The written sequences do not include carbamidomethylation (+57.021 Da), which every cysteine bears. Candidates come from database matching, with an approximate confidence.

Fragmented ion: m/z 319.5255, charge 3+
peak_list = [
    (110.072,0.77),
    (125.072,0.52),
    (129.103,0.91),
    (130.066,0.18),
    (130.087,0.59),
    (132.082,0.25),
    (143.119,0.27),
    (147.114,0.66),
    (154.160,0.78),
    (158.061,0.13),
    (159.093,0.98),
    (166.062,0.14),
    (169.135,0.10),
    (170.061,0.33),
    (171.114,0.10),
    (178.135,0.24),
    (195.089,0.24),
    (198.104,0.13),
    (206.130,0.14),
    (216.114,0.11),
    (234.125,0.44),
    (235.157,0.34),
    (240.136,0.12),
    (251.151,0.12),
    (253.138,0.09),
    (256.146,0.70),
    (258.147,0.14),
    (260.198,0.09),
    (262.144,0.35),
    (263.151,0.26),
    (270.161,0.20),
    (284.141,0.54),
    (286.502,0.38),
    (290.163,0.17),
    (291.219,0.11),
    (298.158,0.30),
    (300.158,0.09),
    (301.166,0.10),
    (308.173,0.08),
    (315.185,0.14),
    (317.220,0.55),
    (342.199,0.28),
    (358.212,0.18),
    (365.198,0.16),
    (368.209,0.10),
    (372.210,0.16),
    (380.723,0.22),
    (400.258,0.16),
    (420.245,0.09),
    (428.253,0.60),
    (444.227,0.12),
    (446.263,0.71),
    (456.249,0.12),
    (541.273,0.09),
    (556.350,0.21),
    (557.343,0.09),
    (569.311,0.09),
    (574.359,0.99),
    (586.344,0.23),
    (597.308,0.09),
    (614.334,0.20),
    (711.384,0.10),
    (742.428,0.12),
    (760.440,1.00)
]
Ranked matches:
1. VPWKEGIK	high, 99%
Modifications: none; Precursor mass error: +5.8 ppm; Protein match: dTDP-D-glucose 4,6-dehydratase (TGDS, O95455); Location: 318-325; Species: Homo sapiens; Observed mass: 955.555 Da; Order not fixed by the main ion series: none
Annotation: 147.114 [y1 +K], 260.198 [y2 +I], 317.220 [y3 +G], 446.263 [y4 +E], 574.359 [y5 +K], 760.440 [y6 +W], 380.723 [y6^2+], 286.502 [y7^3+ +P], 129.103 [y1-H2O], 130.087 [y1-NH3], 428.253 [y4-H2O], 556.350 [y5-H2O], 742.428 [y6-H2O], 372.210 [y6-NH3^2+], 420.245 [y7-H2O^2+], 365.198 [b3-H2O], 169.135 [a2], 300.158 [internal EGI], 444.227 [internal WKE], 711.384 [internal PWKEGI], 159.093 [immonium W]

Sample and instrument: Species sampled: Homo sapiens. enzyme=trypsin. Fragmentation method: HCD.